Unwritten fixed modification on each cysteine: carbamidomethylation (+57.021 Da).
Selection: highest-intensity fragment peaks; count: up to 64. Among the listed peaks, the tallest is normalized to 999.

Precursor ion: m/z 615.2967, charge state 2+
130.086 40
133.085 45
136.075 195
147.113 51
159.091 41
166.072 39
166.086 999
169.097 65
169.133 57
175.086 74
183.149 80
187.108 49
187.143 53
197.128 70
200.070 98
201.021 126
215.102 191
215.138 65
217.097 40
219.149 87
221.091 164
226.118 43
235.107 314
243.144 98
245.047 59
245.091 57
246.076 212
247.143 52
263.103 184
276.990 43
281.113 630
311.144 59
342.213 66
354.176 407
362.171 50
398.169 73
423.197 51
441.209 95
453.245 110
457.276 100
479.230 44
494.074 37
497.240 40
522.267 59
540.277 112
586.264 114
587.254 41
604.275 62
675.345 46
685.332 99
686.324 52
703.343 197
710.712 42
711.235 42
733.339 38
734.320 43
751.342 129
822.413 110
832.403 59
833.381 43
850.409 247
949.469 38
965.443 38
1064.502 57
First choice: VPAGQSYFVDF
Conf.: very strong, 99%
Intensity explained: 64% | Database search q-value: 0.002 | Species: Mus musculus | Termini: one end was not made by the enzyme
Matched peaks: {"immonium Y": 136.08, "y(1)": 166.09, "internal PA": 169.10, "a(2)": 169.13, "internal VD-CO": 187.11, "b(2)": 197.13, "internal VD": 215.10, "internal FV-CO": 219.15, "internal PAG": 226.12, "internal FV": 247.14, "y(2)-H2O": 263.10, "y(2)": 281.11, "internal PAGQ": 354.18, "y(3)-H2O": 362.17, "internal SYF": 398.17, "internal PAGQS": 441.21, "b(5)": 453.25, "internal SYFV": 497.24, "b(6)-H2O": 522.27, "b(6)": 540.28, "internal PAGQSY": 604.28, "a(7)": 675.35, "b(7)-H2O": 685.33, "b(7)": 703.34, "a(8)": 822.41, "b(8)-H2O": 832.40, "b(8)-NH3": 833.38, "b(8)": 850.41, "b(9)": 949.47, "b(10)": 1064.50}

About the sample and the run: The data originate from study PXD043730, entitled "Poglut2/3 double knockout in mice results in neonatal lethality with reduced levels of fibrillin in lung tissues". The sample under study is from Mus musculus. Digestion enzyme: trypsin. For these measurements the instrument was Q Exactive and fragmentation was done by HCD.